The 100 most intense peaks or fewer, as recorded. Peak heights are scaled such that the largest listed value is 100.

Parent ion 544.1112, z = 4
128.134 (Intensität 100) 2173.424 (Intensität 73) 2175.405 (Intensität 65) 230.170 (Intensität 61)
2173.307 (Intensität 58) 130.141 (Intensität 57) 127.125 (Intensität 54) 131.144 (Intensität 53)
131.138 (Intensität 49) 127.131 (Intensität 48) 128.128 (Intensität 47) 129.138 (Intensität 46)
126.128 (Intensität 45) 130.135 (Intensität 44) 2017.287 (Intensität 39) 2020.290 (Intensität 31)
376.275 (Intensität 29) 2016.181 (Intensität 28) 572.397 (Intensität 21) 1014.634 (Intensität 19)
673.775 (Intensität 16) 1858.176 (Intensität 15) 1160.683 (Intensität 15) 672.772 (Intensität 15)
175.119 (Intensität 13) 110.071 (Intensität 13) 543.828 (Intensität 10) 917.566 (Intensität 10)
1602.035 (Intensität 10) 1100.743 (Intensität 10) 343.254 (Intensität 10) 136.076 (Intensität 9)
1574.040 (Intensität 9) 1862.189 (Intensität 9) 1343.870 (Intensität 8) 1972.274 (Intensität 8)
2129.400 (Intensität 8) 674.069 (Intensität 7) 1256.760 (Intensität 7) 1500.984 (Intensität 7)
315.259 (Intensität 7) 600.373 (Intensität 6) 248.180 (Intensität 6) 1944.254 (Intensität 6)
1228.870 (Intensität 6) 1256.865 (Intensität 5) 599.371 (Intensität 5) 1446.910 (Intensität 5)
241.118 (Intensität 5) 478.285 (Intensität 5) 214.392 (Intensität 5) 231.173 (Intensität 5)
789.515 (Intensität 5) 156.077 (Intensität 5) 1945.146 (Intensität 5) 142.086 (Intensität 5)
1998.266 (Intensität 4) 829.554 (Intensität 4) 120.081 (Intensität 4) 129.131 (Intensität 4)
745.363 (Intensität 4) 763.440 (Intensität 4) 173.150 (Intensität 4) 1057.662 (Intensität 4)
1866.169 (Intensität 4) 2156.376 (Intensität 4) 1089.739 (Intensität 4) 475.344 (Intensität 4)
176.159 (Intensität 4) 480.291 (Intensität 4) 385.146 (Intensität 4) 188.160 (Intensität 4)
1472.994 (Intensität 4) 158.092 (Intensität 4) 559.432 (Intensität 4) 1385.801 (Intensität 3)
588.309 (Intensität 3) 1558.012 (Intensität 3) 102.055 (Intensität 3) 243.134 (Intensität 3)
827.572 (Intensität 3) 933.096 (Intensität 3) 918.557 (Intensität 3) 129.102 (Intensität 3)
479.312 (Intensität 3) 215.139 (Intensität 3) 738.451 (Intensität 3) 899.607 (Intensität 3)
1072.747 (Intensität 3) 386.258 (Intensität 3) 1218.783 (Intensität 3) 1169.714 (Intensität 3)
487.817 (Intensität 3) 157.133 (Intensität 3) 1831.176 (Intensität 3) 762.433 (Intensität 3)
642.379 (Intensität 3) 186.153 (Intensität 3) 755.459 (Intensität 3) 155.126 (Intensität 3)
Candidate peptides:
* [+229.1629]-LAQK[+229.1629]K[+229.1629]PFTPVK[+229.1629], 90%
Mass error: -0.6 ppm; Bond coverage: 7 of 10; Source protein: Phenylalanine--tRNA ligase alpha subunit (FARSA, Q9Y285); Position in protein: 339-349; Neutral mass: 2172.416 Da; Residues whose order the peaks leave open: A2-K4, P6-F7
Fragment assignments:
y1+ +K[+229.1629]: 376.275
y2+ +V: 475.344
y3+ +P: 572.397
y6+ +PFT: 917.566
y10+: 1831.176
b1+ +[+229.1629]-L: 343.254
b4+ +AQK[+229.1629]: 899.607
b5+ +K[+229.1629]: 1256.865
b7+ +PF: 1500.984
b8+ +T: 1602.035
a1+: 315.259
a5+: 1228.870
a7+: 1472.994
a8+: 1574.040
precursor+: 2173.424
imm(F): 120.081
intact tag: 230.170
reporter ion: 126.128
reporter ion: 127.125
reporter ion: 127.131
reporter ion: 128.128
reporter ion: 128.134
reporter ion: 129.131
reporter ion: 129.138
reporter ion: 130.135
reporter ion: 130.141
reporter ion: 131.138
reporter ion: 131.144
intact tag M+1: 231.173

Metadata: This sample is of Homo sapiens origin. Sample conditions: material: esophageal biopsy; multiplexed: Barrett's esophagus, paired adjacent normal and non-Barrett's control biopsies. The digesting enzyme was trypsin. Measurements were performed with Q Exactive HF-X as the instrument. Fragment m/z values are singly charged equivalents where a charge could be assigned, and as recorded otherwise.